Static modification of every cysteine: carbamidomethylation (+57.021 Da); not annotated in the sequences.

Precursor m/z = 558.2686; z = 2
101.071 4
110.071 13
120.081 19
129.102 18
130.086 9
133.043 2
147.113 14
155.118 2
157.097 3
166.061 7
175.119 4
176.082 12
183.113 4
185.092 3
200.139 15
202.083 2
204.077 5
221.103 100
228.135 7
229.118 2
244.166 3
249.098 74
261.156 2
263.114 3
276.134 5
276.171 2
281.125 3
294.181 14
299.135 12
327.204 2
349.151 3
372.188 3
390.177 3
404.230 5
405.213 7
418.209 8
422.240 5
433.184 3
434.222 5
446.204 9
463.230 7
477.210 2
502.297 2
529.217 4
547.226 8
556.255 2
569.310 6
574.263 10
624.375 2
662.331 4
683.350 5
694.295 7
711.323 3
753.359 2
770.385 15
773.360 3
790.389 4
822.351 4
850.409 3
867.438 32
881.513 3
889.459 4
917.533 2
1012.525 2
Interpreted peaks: 101.071 [immonium Q], 110.071 [immonium H], 120.081 [immonium F], 129.102 [y1-H2O], 130.086 [y1-NH3], 147.113 [y1], 157.097 [internal PS-CO], 185.092 [internal PS], 202.083 [internal SN], 221.103 [a2], 249.098 [b2], 276.134 [internal FQ], 276.171 [y2-H2O], 281.125 [internal PSN-H2O], 294.181 [y2], 299.135 [internal PSN], 349.151 [internal SNF], 390.177 [internal NFQ], 404.230 [y3-H2O], 405.213 [y3-NH3], 422.240 [y3], 433.184 [b4], 434.222 [y7^2+], 446.204 [internal PSNF], 477.210 [internal SNFQ], 529.217 [b5-H2O], 547.226 [b5], 569.310 [y4], 574.263 [internal PSNFQ], 683.350 [y5], 694.295 [b6], 753.359 [y6-NH3], 770.385 [y6], 822.351 [b7], 850.409 [y7-NH3], 867.438 [y7]
Possible peptides:
- (pyro)-QHPSNFQFK, 99%
Molecular formula: C52H70N14O14
Theoretical neutral mass: 1114.5196 Da
Mass error: +2.7 ppm
Intensity explained: 79%
Order not fixed by the main ion series: Q1-H2

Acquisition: Taxonomy: Homo sapiens. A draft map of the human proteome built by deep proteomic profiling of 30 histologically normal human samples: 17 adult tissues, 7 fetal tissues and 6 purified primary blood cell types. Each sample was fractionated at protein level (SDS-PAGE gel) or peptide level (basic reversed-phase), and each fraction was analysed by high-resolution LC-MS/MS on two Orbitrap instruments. Sample conditions: clinical group: histologically normal; time: adult; material: esophagus; extract: basic reversed-phase peptide fractionation; method: basic reversed-phase fractionation, LTQ Orbitrap Velos; fraction: 07. Proteolysis was carried out with trypsin. The method of fragmentation was HCD.